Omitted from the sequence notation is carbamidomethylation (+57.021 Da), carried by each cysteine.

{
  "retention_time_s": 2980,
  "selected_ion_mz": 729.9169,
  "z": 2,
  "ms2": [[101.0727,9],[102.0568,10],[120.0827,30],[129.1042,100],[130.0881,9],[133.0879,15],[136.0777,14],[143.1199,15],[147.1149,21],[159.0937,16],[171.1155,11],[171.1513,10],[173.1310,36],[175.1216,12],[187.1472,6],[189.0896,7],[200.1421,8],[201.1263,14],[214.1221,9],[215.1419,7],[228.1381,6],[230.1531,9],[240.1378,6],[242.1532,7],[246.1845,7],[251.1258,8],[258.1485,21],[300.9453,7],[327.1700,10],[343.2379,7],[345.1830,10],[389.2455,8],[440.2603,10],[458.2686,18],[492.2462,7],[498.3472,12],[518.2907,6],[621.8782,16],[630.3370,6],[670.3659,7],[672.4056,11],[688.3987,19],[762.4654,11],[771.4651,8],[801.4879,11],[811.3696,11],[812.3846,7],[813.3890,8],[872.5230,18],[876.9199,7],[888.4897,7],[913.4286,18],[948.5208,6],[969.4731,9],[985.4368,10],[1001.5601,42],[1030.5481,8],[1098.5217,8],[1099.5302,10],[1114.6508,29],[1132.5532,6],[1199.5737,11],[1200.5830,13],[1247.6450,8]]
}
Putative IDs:
1. DTKIEAIGLELEK (confidence 0.99)
Modifications: none; Elemental formula: C64H111N15O23; Mass error: +14.7 ppm; Cleavages seen: 10 of 12; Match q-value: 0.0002; Protein's organism: Carnobacterium divergens
Ion assignments: [(129.1042, "y1-H2O"), (1001.5601, "y9"), (1114.6508, "y10"), (258.1485, "y2-H2O"), (147.1149, "y1"), (688.3987, "y6"), (458.2686, "b4"), (872.5230, "y8"), (621.8782, "y11 2+"), (672.4056, "y12 2+"), (801.4879, "y7"), (345.1830, "b3"), (327.1700, "b3-H2O"), (102.0568, "immonium E"), (440.2603, "b4-H2O"), (130.0881, "y1-NH3"), (389.2455, "y3"), (242.1532, "internal AIG"), (343.2379, "internal TKI"), (189.0896, "a2"), (518.2907, "y4")]

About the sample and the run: Sample conditions: material: bacterial cells; medium: meat simulation medium; time: exponential growth phase. Peptides were produced with trypsin as the protease. Mass spectrometer: Q Exactive HF-X. Fragmentation method: HCD.